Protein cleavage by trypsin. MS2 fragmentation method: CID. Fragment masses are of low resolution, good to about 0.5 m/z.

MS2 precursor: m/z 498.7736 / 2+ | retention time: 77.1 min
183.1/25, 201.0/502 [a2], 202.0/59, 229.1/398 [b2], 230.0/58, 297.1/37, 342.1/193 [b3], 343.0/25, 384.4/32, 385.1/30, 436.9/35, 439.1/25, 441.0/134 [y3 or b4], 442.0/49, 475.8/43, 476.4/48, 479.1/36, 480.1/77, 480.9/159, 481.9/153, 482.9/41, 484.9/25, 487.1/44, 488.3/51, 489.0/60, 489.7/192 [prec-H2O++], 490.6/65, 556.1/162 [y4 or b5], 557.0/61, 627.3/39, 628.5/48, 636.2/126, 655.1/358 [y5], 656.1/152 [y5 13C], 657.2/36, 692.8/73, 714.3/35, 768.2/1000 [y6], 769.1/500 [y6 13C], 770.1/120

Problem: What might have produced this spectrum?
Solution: DILVDFFK (confidence 0.90)

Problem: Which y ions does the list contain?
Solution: y5 and y6.

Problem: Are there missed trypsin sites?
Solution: No missed cleavages.

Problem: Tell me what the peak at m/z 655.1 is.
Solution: The ion y5 accounts for m/z 655.1: the last 5 residues (VDFFK), charge 1+.